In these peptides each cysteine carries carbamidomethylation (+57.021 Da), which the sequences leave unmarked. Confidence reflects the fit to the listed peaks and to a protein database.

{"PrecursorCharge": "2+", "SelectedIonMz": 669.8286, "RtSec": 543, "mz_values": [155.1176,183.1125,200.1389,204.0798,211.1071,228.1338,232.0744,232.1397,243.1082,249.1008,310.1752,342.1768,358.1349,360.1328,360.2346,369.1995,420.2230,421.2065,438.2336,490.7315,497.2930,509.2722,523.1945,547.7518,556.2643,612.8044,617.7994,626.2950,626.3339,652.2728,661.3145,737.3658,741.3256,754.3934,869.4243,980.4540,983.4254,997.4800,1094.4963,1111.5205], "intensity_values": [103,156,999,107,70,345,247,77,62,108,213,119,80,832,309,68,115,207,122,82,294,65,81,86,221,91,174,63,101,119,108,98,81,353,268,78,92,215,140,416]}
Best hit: NLNQDQQ[+0.9840]HGRK 95%
Modified residues: deamidation on Q7; Elemental formula: C53H87N21O20; Theoretical neutral mass: 1337.6436 Da; Species: Homo sapiens; Measured neutral mass: 1337.643 Da; Residues the ladder does not order: G9-K11
Annotated peaks:
360.2346 → y3+
497.2930 → y4+
626.3339 → y5+
754.3934 → y6+
869.4243 → y7+
997.4800 → y8+
1111.5205 → y9+
556.2643 → y9++
612.8044 → y10++
228.1338 → b2+
342.1768 → b3+
737.3658 → y6-NH3+
980.4540 → y8-NH3+
490.7315 → y8-NH3++
1094.4963 → y9-NH3+
547.7518 → y9-NH3++
211.1071 → b2-NH3+
200.1389 → a2+
661.3145 → p-NH3++
243.1082 → internal-NQ
358.1349 → internal-NQD

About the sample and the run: organism=Homo sapiens. Experimental condition: clinical group: histologically normal; time: adult; material: prostate; extract: basic reversed-phase peptide fractionation; method: basic reversed-phase fractionation, LTQ Orbitrap Elite; fraction: 09. The digestion used trypsin. The experiment used HCD for fragmentation.